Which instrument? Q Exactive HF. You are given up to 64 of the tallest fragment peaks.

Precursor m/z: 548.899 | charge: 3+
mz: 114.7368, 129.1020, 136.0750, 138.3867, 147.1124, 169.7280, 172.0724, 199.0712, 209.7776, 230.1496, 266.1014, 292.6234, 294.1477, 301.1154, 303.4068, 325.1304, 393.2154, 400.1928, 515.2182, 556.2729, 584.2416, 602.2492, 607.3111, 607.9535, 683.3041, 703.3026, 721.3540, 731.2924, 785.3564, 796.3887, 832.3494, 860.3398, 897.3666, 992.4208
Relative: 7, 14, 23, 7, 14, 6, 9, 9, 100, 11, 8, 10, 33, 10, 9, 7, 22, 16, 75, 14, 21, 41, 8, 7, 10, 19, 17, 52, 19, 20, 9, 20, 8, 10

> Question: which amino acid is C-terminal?
Lysine, i.e. K.

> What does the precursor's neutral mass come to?
1643.675 Da, from (m/z − 1.00728) × 3.

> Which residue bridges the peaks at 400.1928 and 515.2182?
Gap 115.0254: aspartate (D), residue mass 115.0269.

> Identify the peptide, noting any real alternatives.
RENDSEENDYVM(+15.99)K (firm, 99%)

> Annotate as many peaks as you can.
y(1) (147.1124), y(2) (294.1477), y(3) (393.2154), y(4) (556.2729), y(6) (785.3564), b(3) (400.1928), b(4) (515.2182), b(5) (602.2492), b(6) (731.2924), b(7) (860.3398), y(1)-H2O (129.1020), y(2)-CH4SO (230.1496), y(5)-CH4SO (607.3111), y(6)-CH4SO (721.3540), y(7)-NH3 (897.3666), b(5)-H2O (584.2416), b(5)-H2O²⁺ (292.6234), a(6) (703.3026), a(7) (832.3494), Y immonium (136.0750)

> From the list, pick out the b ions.
b3, b4, b5, b6 and b7.

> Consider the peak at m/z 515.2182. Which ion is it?
Peak at m/z 515.2182, assigned b(4): the first 4 residues (REND), charge 1+.

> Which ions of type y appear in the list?
y1, y2, y3, y4 and y6.